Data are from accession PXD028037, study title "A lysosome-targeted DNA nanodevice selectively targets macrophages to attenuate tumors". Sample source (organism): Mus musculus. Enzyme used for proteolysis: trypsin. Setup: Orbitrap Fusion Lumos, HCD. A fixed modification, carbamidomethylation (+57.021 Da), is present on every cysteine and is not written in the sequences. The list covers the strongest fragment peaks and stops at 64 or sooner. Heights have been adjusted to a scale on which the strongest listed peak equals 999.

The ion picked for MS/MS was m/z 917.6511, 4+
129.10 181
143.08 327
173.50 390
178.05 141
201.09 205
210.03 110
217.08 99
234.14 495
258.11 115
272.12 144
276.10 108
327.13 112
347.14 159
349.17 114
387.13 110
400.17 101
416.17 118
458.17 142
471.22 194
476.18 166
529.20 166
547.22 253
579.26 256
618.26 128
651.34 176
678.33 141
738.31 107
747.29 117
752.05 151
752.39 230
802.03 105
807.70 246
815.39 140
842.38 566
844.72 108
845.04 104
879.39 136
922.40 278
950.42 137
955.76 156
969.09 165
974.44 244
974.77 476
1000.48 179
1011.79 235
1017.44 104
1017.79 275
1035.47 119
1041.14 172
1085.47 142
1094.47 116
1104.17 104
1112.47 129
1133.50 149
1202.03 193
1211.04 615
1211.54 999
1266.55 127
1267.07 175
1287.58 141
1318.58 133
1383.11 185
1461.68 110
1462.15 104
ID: AAESGMAEGVESQPTWHSEPGGNAGTEGQHVTEDSK - confident, 99%
Modified residues: none
Molecular formula: C150H227N45O61S
Calculated monoisotopic mass: 3666.5765 Da
Mass error: -0.3 ppm
Bond coverage: 18 of 35
Protein: Apolipoprotein B receptor (Apobr, Q8VBT6)
Taxon: Mus musculus
Peak labels: 234.14 is y2; 349.17 is y3; 579.26 is y5; 678.33 is y6; 815.39 is y7; 1000.48 is y9; 1287.58 is y12; 842.38 is y17^2; 950.42 is y19^2; 1211.04 is y23^2; 807.70 is y23^3; 1318.58 is y25^2; 879.39 is y25^3; 1383.11 is y26^2; 922.40 is y26^3; 974.44 is y28^3; 1017.44 is y29^3; 1041.14 is y30^3; 143.08 is b2; 272.12 is b3; 416.17 is b5; 547.22 is b6; 618.26 is b7; 747.29 is b8; 129.10 is y1-18; 1112.47 is y10-17; 1202.03 is y23-18^2; 1266.55 is y24-17^2; 529.20 is b6-18; 201.09 is internal AE; 217.08 is internal ES; 258.11 is internal AEG; 276.10 is internal SGM; 347.14 is internal SGMA; 974.77 is y28^3 iso1; 1211.54 is y23^2 iso1